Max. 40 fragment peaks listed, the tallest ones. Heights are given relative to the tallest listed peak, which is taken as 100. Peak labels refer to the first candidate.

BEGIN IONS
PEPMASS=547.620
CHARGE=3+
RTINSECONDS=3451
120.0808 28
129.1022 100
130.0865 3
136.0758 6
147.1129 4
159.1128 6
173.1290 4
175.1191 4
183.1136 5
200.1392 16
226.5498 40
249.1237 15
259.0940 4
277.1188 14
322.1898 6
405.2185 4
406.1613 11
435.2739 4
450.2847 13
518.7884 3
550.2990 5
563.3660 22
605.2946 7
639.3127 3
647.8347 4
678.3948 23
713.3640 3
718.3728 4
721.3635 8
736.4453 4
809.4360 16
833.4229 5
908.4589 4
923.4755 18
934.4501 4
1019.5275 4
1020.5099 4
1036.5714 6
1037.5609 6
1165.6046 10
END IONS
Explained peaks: 147.1129 = y1; 450.2847 = y3; 563.3660 = y4; 678.3948 = y5; 809.4360 = y6; 405.2185 = y6^2; 923.4755 = y7; 1036.5714 = y8; 518.7884 = y8^2; 1165.6046 = y9; 647.8347 = y10^2; 721.3635 = y11^2; 200.1392 = b2; 605.2946 = b5; 718.3728 = b6; 129.1022 = y1-H2O; 130.0865 = y1-NH3; 1019.5275 = y8-NH3; 639.3127 = y10-NH3^2; 183.1136 = b2-NH3; 249.1237 = int. FE-CO; 259.0940 = int. EE; 277.1188 = int. FE; 406.1613 = int. FEE; 120.0808 = F immonium
First choice: AKFEELNMDLFRK
Confidence: 0.99
Mods: none
Matched intensity: 77%
Cleavages seen: 10 of 12
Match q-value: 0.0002
Residues whose order the peaks leave open: A1-K2, F11-R12

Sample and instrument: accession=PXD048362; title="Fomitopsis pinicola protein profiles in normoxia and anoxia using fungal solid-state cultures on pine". In terms of species, the sample is from Fomitopsis pinicola. The digestion used trypsin. The mass spectrometer was Orbitrap Exploris 480.